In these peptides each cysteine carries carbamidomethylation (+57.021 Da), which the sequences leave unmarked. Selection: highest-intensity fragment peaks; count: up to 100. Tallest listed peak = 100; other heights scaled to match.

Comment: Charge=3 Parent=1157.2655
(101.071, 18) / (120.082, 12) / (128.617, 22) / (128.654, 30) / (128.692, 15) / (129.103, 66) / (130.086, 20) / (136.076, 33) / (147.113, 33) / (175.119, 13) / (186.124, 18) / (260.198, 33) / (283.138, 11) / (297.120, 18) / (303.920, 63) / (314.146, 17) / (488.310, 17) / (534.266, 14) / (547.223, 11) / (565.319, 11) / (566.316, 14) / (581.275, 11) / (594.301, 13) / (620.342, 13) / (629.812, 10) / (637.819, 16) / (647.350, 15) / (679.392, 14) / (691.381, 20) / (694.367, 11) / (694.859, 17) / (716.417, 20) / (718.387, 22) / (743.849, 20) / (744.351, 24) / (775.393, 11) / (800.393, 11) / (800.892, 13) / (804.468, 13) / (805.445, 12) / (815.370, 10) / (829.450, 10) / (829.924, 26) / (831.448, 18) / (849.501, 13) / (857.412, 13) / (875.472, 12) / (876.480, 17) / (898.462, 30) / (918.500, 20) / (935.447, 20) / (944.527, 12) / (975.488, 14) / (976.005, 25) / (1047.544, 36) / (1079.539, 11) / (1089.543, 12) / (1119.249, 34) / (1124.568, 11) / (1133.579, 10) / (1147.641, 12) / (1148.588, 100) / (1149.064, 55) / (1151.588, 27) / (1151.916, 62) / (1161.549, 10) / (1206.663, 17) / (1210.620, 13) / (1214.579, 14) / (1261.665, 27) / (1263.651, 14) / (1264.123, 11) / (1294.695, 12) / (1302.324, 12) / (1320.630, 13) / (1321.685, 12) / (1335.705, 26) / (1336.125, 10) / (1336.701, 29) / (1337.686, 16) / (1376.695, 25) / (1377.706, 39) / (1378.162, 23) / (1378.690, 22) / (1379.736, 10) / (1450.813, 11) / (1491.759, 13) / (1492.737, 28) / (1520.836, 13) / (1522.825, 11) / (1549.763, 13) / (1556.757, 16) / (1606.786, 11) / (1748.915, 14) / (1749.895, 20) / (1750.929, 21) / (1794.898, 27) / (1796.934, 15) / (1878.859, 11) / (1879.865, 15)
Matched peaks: 1148.588: b10 | 129.103: y1-H2O | 1151.916: parent-NH3(3+) 13C | 1377.706: b24(2+) | 1047.544: b9 | 147.113: y1 | 136.076: imm. Y | 260.198: y2 | 1261.665: b11 | 1794.898: y15 | 1151.588: parent-NH3(3+) | 829.924: b15-NH3(2+) | 1376.695: b12 | 718.387: b6 | 716.417: y6 | 918.500: b8 | 130.086: y1-NH3 | 831.448: y7 | 101.071: imm. Q | 488.310: y4 | 1206.663: y10 | 647.350: b5 | 534.266: b4 | 1263.651: b22(2+) | 1491.759: b26(2+) | 944.527: y8 | 120.082: imm. F
Best candidate: DRVYLASLETLDNGKPFQESYVLDLDEVIK 0.98
Formula: C156H245N37O52
Precursor mass error: +2.4 ppm
Intensity explained: 39%
Protein: Aldehyde dehydrogenase X, mitochondrial (Aldh1b1, Q9CZS1)
Protein's organism: Mus musculus
Neutral mass: 3468.775 Da
Order not fixed by the main ion series: D1-Y4, S7-L8, N13-K15, P16-S20, Y21-V22, L25-D26, E27-V28

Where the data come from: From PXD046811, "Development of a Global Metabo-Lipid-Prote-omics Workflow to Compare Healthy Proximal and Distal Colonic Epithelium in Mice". Sample: Mus musculus. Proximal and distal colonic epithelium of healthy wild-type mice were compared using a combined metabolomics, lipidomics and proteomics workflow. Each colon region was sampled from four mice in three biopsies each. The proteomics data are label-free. Sample conditions: genotype: wild type; health: healthy. Digestion enzyme: trypsin. MS instrument: Q Exactive HF-X | fragmentation: HCD.